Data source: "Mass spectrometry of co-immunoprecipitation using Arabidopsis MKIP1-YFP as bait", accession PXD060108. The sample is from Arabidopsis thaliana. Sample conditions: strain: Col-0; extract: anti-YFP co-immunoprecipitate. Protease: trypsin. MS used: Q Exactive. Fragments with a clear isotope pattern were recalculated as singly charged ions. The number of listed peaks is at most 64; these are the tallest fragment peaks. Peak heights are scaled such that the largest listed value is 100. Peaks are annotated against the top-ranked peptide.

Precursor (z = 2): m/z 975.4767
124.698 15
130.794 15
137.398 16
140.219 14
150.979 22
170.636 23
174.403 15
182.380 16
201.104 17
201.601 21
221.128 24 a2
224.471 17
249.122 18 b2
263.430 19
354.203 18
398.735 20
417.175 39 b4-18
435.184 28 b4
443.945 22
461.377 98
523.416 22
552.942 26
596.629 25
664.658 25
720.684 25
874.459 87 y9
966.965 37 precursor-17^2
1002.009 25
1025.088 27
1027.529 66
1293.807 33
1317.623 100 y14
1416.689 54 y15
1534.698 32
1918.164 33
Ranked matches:
- TFADVVGGDDVGEIVNGGTK (confidence 90%)
Mods: none
Formula: C83H132N22O32
Monoisotopic mass: 1948.9378 Da
Precursor error: +0.5 ppm
Matched intensity: 35%
Neutral mass: 1948.939 Da
Order not shown by the fragments: T1-F2, A3-D4, G7-V11, G12-K20